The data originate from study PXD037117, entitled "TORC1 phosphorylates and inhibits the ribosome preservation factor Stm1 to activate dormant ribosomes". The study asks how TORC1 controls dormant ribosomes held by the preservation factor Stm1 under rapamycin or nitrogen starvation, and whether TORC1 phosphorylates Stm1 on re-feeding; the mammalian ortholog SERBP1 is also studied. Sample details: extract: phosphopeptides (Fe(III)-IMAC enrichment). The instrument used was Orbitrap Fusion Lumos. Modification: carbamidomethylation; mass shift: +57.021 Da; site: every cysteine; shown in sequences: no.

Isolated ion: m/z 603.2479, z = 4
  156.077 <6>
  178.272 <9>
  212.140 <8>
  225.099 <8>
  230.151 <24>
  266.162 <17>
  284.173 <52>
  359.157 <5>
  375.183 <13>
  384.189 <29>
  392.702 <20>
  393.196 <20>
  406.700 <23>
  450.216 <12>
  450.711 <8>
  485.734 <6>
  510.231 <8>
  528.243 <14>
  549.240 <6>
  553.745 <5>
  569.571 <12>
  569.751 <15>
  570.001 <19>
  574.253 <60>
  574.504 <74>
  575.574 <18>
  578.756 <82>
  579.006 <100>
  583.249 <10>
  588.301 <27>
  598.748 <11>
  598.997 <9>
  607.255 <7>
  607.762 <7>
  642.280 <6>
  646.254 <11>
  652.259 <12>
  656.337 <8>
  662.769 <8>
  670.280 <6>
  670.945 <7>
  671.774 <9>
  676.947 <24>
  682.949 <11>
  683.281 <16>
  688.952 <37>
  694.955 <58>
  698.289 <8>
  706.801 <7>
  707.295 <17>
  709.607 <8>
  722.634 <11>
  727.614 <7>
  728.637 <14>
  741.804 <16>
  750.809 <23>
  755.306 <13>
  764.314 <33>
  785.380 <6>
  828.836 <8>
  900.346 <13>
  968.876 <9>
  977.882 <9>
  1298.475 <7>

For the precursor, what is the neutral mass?
The value is 2408.962 Da, the product of (m/z − 1.00728) and 4.

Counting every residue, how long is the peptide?
It has 20 residues.

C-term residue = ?
K (lysine).

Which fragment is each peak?
284.173 = y2; 528.243 = y4; 656.337 = y5; 785.380 = y6; 393.196 = y6++; 450.711 = y7++; 727.614 = y18+++; 230.151 = b2; 588.301 = b5; 406.700 = b7++; 450.216 = b8++; 485.734 = b9++; 709.607 = b18+++; 266.162 = y2-H2O; 510.231 = y4-H2O; 384.189 = y6-H2O++; 607.255 = y10-H3PO4++; 671.774 = y11-H3PO4++; 707.295 = y12-H3PO4++; 750.809 = y13-H3PO4++; 977.882 = y17-H3PO4++; 212.140 = b2-H2O; 642.280 = b12-H3PO4++; 706.801 = b13-H3PO4++; 764.314 = b14-H3PO4++; 828.836 = b15-H3PO4++; 578.756 = parent-H3PO4++++; 598.997 = parent-NH3++++; 225.099 = internal SH; 359.157 = internal KDD; 579.006 = parent-H3PO4++++ M+1; 607.762 = y10-H3PO4++ M+1

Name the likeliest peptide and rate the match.
TKKDDSHSAEDS[Phospho]EDEKEDHK
Posterior probability: 0.99

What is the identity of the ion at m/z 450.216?
m/z 450.216 represents b8++, namely the first 8 residues (TKKDDSHS), charge 2+.